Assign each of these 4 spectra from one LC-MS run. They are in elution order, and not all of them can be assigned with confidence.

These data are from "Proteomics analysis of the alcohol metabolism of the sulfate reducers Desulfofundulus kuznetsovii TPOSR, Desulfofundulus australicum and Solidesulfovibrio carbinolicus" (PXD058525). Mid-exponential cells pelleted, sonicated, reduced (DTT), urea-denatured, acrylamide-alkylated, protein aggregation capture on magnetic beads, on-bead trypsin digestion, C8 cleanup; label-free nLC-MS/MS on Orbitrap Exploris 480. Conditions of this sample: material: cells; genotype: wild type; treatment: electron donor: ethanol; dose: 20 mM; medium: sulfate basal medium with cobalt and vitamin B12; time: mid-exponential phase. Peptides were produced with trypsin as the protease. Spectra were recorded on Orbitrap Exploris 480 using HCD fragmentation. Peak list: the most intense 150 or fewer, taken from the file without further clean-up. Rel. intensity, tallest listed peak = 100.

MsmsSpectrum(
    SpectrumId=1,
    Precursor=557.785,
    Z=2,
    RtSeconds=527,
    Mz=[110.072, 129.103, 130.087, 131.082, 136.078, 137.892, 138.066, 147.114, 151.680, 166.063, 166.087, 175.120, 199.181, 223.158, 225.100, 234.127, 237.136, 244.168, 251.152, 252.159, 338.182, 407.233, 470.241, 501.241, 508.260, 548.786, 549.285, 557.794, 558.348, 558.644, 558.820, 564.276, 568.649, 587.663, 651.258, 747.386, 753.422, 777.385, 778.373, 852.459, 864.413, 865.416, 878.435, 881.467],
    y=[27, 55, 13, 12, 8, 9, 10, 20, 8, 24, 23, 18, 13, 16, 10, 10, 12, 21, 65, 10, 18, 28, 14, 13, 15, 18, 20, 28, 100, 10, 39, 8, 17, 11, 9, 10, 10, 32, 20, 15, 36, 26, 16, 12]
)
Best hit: LHSPGDTPYK
Match probability: 0.85
Calculated mass: 1113.5455 Da
Cleavages seen: 5 of 9
Fragment assignments:
110.072  imm. H
129.103  y1-H2O
130.087  y1-NH3
136.078  imm. Y
147.114  y1
223.158  a2
251.152  b2
338.182  b3
407.233  y3
501.241  y9^2
548.786  p-H2O^2
549.285  p-H2O^2 isotope
777.385  y7
864.413  y8
865.416  y8 isotope

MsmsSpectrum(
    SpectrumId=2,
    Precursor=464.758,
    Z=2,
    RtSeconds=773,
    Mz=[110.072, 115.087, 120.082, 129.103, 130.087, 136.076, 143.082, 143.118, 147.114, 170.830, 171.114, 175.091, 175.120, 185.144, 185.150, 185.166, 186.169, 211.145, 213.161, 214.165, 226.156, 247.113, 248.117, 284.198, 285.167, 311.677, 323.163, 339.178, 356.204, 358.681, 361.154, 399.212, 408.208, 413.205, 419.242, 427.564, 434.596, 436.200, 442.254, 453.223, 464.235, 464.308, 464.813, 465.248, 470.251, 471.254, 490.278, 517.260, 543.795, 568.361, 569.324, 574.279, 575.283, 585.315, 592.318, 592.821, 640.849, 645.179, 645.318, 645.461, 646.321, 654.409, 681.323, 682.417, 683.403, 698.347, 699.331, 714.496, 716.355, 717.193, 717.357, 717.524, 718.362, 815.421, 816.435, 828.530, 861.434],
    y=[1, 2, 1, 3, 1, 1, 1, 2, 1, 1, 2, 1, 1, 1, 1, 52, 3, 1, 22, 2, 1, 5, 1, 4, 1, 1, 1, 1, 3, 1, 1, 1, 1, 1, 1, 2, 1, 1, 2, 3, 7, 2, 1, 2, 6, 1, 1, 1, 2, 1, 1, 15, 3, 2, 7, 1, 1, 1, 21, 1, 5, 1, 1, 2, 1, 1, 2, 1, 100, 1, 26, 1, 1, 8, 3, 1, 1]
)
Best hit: none found

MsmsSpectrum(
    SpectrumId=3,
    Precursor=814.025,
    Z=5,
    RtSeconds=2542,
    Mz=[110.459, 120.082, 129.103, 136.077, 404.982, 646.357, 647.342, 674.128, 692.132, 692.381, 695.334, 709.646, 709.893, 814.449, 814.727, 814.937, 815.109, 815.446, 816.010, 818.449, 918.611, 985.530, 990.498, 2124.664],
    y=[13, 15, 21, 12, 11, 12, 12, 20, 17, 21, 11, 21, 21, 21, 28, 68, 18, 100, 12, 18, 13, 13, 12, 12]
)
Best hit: no confident match

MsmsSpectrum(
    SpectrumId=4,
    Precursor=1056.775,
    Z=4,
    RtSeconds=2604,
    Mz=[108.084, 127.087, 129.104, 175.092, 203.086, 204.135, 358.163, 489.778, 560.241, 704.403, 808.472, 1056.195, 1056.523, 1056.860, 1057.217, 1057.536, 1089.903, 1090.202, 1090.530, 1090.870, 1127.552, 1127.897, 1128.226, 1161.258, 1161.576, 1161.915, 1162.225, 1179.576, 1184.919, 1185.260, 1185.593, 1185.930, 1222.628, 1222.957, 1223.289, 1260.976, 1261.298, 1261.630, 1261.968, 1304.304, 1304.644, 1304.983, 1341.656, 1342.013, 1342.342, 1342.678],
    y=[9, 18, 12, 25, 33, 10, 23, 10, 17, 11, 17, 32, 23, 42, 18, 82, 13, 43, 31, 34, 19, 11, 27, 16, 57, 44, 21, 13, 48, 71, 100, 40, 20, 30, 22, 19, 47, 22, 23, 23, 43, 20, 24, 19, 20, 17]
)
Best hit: no peptide assigned